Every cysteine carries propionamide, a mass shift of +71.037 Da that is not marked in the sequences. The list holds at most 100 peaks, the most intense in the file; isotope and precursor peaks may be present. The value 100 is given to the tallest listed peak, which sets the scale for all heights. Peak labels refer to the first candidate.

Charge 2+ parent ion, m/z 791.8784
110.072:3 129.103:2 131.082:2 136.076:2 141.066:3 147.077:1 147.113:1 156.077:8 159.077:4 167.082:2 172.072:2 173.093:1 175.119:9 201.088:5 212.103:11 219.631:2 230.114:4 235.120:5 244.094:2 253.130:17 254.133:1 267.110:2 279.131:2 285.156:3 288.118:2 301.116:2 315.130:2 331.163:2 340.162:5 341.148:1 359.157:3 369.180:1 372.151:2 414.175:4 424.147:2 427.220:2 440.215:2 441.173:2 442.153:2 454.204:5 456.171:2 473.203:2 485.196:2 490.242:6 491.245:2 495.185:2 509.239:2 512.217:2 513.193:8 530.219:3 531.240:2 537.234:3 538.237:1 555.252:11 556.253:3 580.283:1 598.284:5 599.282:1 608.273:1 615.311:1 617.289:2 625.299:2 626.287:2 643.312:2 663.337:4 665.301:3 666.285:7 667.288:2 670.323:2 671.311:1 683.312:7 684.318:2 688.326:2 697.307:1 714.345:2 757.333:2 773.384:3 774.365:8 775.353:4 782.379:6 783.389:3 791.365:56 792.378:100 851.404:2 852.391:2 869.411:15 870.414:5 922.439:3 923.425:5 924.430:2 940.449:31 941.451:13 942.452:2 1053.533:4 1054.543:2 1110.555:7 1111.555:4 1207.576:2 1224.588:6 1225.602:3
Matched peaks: imm(H) at 110.072, a2 at 131.082, b2-H2O at 141.066, y1 at 156.077, b2 at 159.077, int. NG at 172.072, int. AE-CO at 173.093, int. AE at 201.088, b3-H2O at 212.103, b3 at 230.114, y2-H2O at 235.120, int. EN at 244.094, y2 at 253.130, y2 iso1 at 254.133, int. NGI at 285.156, int. SAE at 288.118, int. ENG at 301.116, int. AEN at 315.130, a4 at 331.163, y3 at 340.162, b4-H2O at 341.148, b4 at 359.157, int. AENG at 372.151, y4 at 454.204, b5-NH3 at 456.171, b5 at 473.203, b6-NH3 at 513.193, b6 at 530.219, y5 at 555.252, y5 iso1 at 556.253, b7-H2O at 625.299, y6-H2O at 665.301, y6-NH3 at 666.285, y6-NH3 iso1 at 667.288, y6 at 683.312, y6 iso1 at 684.318, b8 at 714.345, y7 at 782.379, y7 iso1 at 783.389, y8-H2O at 851.404, y8-NH3 at 852.391, y8 at 869.411, y8 iso1 at 870.414, y9-H2O at 922.439, y9-NH3 at 923.425, y9-NH3 iso1 at 924.430, y9 at 940.449, y9 iso1 at 941.451, y9 iso2 at 942.452, y10 at 1053.533, y10 iso1 at 1054.543, y11 at 1110.555, y11 iso1 at 1111.555, y12-NH3 at 1207.576, y12 at 1224.588, y12 iso1 at 1225.602
Interpretation: ASAENGIASVQTNSPH
Certainty: 99%
Also possible: none in contention
Elemental formula: C64H103N21O26
Explained intensity: 51%
Precursor neutral mass: 1581.742 Da
Peptide ends: one end was not made by the enzyme
Residues whose order the peaks leave open: A1-S2

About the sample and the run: Proteolysis was carried out with trypsin. Analysis was carried out on Q Exactive.